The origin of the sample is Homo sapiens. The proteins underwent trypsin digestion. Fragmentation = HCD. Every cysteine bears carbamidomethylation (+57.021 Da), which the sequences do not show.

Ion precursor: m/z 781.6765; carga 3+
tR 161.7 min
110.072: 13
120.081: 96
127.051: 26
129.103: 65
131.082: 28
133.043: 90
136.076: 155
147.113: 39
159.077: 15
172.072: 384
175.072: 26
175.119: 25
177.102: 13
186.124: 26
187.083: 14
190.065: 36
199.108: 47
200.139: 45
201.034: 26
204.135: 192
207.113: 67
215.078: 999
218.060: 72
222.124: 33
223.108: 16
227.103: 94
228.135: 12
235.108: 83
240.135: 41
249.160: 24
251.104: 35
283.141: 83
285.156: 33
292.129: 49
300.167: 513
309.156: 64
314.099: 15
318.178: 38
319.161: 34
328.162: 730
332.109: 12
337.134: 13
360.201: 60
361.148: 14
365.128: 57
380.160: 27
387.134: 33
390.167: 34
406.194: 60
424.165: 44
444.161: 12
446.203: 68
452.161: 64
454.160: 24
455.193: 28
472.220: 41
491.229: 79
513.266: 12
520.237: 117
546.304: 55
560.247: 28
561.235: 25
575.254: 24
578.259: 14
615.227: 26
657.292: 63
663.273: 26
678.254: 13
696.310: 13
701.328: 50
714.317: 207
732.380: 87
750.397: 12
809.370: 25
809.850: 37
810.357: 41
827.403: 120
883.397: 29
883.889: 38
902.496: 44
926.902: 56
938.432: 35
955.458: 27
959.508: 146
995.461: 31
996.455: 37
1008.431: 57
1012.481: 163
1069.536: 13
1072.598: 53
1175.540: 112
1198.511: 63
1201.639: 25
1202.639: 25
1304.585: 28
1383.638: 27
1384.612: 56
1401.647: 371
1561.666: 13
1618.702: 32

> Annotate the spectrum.
147.113: y1 +K, 204.135: y2 +G, 319.161: y3 +D, 406.194: y4 +S, 520.237: y5 +N, 657.292: y6 +H, 714.317: y7 +G, 827.403: y8 +L, 955.458: y9 +Q, 1012.481: y10 +G, 1175.540: y11 +Y, 1304.585: y12 +E, 1401.647: y13 +P, 701.328: y13 2+, 1561.666: y14 +C, 1618.702: y15 +G, 809.850: y15 2+, 883.397: y16 2+ +F, 926.902: y17 2+ +S, 1008.431: y18 2+ +Y, 215.078: b2 +(carb)-GN, 328.162: b3 +L, 491.229: b4 +Y, 578.259: b5 +S, 129.103: y1-H2O, 186.124: y2-H2O, 696.310: y7-H2O, 938.432: y9-NH3, 995.461: y10-NH3, 1383.638: y13-H2O, 1384.612: y13-NH3, 560.247: b5-H2O, 561.235: b5-NH3, 187.083: a2, 300.167: a3, 190.065: int(GC-CO), 199.108: int(PE-CO), 200.139: int(NL-CO), 207.113: int(SF-CO), 218.060: int(GC), 223.108: int(YS-CO), 227.103: int(PE), 228.135: int(NL), 235.108: int(SF), 251.104: int(YS), 292.129: int(SFG), 365.128: int(FGC), 387.134: int(CPE), 390.167: int(PEY), 452.161: int(SFGC), 455.193: int(YSFG), 110.072: imm. H, 120.081: imm. F, 133.043: imm. C(cam), 136.076: imm. Y, 810.357: y15 2+ M+1

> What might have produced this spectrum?
#1 (carb)-GNLYSFGCPEYGQLGHNSDGK: very strong, 99%

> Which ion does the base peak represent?
That's b2 at m/z 215.078, in other words the first 2 residues (GN), charge 1+.

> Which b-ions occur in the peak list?
b2, b3, b4 and b5.